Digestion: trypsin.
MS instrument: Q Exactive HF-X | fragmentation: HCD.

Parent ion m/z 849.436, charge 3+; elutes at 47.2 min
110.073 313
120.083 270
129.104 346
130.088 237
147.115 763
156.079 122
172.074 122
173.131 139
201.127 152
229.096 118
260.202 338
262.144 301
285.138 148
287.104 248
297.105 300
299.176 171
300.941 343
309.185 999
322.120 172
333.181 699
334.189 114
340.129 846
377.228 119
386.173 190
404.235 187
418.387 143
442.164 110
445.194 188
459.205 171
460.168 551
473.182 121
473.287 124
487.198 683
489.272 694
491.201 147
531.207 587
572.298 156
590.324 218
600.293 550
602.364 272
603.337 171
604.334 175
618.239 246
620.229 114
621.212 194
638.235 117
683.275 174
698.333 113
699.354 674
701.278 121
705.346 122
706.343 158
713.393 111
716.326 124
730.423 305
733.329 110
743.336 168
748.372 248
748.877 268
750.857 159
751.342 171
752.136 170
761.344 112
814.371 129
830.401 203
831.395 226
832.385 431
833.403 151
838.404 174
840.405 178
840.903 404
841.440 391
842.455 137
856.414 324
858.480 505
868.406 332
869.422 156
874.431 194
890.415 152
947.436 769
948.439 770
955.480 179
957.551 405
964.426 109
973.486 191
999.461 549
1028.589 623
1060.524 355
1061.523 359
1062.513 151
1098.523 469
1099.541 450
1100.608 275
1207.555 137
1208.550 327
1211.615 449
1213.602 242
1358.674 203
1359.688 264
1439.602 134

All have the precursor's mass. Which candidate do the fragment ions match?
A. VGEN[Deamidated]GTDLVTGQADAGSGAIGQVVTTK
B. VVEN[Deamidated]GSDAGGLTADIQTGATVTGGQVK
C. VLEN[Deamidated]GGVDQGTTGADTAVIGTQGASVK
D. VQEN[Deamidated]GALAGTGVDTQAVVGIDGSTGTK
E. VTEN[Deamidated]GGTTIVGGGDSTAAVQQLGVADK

E - VTEN[Deamidated]GGTTIVGGGDSTAAVQQLGVADK.

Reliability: fairly high, 95%
Peak assignments: 129.104 y1-H2O, 130.088 y1-NH3, 147.115 y1, 172.074 internal GGG, 173.131 a2, 201.127 b2, 262.144 y2, 287.104 internal GGGD, 299.176 internal AVQ, 333.181 y3, 445.194 b4, 489.272 y5, 602.364 y6, 713.393 y7-NH3, 730.423 y7, 743.336 b8-H2O, 761.344 b8, 856.414 b9-H2O, 858.480 y8, 874.431 b9, 955.480 b10-H2O, 957.551 y9, 973.486 b10, 1028.589 y10